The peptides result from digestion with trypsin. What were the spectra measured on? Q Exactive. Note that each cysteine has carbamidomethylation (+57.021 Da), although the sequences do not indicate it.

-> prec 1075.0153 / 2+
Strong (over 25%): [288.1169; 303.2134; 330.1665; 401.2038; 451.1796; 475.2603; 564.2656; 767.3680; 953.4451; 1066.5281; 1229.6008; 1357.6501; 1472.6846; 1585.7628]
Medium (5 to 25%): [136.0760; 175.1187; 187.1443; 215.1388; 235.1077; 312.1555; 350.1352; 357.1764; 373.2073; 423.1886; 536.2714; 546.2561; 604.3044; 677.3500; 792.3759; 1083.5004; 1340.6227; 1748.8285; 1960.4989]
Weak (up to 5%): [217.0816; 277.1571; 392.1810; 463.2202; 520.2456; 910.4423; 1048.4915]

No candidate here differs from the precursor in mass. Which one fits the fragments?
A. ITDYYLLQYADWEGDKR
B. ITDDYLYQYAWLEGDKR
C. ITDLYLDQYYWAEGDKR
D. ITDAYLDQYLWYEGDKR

Choose D, ITDAYLDQYLWYEGDKR. Matching the b and y ions to the spectrum gives 7 for A, 7 for B, 7 for C and 20 for D.

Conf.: 99%
Fragment matches: imm Y (136.0760), y1 (175.1187), a2 (187.1443), b2 (215.1388), TD internal (217.0816), AY internal (235.1077), YL internal (277.1571), TDA internal (288.1169), y2 (303.2134), b3-H2O (312.1555), b3 (330.1665), DAY internal (350.1352), LDQ internal (357.1764), a4 (373.2073), YLD internal (392.1810), b4 (401.2038), TDAY internal (451.1796), DAYL internal (463.2202), y4 (475.2603), a5 (536.2714), b5-H2O (546.2561), b5 (564.2656), y5 (604.3044), b6 (677.3500), y6 (767.3680), b7 (792.3759), y14++ (910.4423), y7 (953.4451), y8 (1066.5281), b9 (1083.5004), y9 (1229.6008), y10-NH3 (1340.6227), y10 (1357.6501), y11 (1472.6846), y12 (1585.7628), y13 (1748.8285)